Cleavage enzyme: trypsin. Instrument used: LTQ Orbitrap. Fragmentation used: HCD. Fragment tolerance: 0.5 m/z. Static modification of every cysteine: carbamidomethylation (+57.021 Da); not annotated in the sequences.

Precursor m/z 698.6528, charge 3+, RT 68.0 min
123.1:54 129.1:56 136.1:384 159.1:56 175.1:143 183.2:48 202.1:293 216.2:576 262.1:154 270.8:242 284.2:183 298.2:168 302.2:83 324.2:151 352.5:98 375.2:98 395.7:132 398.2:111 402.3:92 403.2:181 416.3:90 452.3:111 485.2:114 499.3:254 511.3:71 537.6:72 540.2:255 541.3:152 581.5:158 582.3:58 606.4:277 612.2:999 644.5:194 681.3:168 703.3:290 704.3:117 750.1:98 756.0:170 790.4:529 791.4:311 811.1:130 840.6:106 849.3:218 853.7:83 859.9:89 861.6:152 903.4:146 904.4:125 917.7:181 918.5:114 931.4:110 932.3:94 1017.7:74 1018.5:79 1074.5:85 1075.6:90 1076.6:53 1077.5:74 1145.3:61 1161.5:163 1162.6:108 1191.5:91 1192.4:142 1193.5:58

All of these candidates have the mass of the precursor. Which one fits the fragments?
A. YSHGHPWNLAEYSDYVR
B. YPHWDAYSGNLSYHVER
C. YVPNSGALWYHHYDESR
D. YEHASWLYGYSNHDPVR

Choose B, YPHWDAYSGNLSYHVER. b and y ion matches: 4 for A, 22 for B, 6 for C and 1 for D.

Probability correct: 99%
Interpreted peaks: 136.1 imm(Y), 159.1 imm(W), 175.1 y(1)+, 202.1 y(3)++, 270.8 y(4)++, 395.7 y(6)++, 398.2 b(3)+, 403.2 y(3)+, 452.3 y(7)++, 537.6 y(9)++, 540.2 y(4)+, 581.5 y(10)++, 612.2 y(15)+++, 681.3 b(5)-H2O+, 703.3 y(5)+, 704.3 y(5)+ isotope, 756.0 y(13)++, 790.4 y(6)+, 791.4 y(6)+ isotope, 849.3 y(14)++, 903.4 y(7)+, 917.7 y(15)++, 1017.7 y(8)+, 1074.5 y(9)+, 1077.5 b(9)+, 1161.5 y(10)+, 1162.6 y(10)+ isotope, 1191.5 b(10)+